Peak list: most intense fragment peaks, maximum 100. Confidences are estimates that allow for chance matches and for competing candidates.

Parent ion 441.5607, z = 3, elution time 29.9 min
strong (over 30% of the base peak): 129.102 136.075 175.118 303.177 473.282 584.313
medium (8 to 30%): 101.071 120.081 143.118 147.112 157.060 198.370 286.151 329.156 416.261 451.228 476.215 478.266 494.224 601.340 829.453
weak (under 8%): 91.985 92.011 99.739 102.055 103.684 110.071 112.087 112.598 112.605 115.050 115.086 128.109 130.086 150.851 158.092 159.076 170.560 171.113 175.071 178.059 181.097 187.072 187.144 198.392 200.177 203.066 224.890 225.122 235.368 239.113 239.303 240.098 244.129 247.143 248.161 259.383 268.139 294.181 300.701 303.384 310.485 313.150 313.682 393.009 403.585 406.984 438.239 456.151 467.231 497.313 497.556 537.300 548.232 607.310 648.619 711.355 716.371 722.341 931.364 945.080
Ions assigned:
| m/z | ion |
|---|---|
| 101.07 | imm. Q |
| 112.09 | imm. R-NH3 |
| 136.08 | imm. Y |
| 143.12 | internal GI-CO |
| 158.09 | y1-NH3 |
| 171.11 | internal GI |
| 175.07 | a2 |
| 175.12 | y1 |
| 203.07 | b2 |
| 244.13 | internal DK |
| 286.15 | y2-NH3 |
| 303.18 | y2 |
| 313.15 | b3-H2O |
| 416.26 | y3 |
| 473.28 | y4 |
| 476.22 | b4-H2O |
| 494.22 | b4 |
| 584.31 | y5-NH3 |
| 601.34 | y5 |
| 607.31 | b5 |
| 716.37 | y6 |
| 722.34 | b6 |
| 829.45 | y7 |
Match: SDKYLDQGIQR
Match probability: 99%
Mods: none
Molecular formula: C56H91N17O20
Precursor mass error: -1.8 ppm
Cleavages seen: 8 of 10
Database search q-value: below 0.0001
Observed mass: 1321.660 Da
Residues the ladder does not order: S1-D2, K3-Y4

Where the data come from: The origin of the sample is Schistosoma mansoni. The sample: material: esophageal fragment of adult worm; time: adult, 45 days after mouse infection. Protease for the digest: trypsin. The mass spectrometer was Q Exactive HF.